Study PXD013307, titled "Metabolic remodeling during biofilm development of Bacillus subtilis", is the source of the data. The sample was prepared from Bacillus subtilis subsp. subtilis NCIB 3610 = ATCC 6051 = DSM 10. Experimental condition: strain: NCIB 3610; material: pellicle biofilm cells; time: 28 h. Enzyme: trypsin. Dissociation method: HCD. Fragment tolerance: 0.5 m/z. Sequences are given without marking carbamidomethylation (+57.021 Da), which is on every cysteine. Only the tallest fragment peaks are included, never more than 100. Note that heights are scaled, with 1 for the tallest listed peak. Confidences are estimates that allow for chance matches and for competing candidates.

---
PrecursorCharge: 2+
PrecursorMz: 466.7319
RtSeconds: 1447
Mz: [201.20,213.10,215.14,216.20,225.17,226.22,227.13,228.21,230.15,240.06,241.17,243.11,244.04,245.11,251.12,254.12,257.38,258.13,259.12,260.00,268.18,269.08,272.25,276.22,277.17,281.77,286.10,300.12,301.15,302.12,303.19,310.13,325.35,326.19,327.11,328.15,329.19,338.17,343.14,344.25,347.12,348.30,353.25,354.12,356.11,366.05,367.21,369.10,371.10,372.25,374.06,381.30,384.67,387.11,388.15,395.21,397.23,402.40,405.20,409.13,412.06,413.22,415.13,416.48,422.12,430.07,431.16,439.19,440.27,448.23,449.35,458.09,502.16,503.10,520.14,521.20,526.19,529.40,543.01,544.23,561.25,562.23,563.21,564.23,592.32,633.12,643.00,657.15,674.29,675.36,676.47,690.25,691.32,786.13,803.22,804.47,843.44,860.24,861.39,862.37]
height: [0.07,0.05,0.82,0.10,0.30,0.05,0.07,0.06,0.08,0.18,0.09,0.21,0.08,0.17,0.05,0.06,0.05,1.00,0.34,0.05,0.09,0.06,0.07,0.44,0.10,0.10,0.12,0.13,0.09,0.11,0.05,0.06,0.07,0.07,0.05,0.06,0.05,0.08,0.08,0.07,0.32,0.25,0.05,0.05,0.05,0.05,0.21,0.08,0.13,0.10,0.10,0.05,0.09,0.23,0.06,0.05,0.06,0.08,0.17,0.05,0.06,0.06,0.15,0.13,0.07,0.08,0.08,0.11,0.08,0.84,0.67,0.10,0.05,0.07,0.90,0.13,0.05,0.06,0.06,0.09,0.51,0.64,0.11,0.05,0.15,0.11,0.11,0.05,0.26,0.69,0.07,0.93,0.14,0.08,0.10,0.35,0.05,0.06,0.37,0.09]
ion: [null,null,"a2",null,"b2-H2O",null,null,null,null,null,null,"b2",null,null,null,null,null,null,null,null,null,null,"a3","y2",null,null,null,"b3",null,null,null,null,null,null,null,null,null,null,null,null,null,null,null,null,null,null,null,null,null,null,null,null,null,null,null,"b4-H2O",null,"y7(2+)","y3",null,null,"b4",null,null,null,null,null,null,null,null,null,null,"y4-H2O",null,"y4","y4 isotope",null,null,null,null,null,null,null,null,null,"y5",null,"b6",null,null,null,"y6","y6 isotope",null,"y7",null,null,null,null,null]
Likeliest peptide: ELGIDEEK
Certainty: 99%
PTMs: none
Molecular formula: C39H65N9O17
Error: -0.6 ppm
Cleavages seen: 6 of 7
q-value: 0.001
Taxon: Bacillus subtilis
Measured neutral mass: 931.449 Da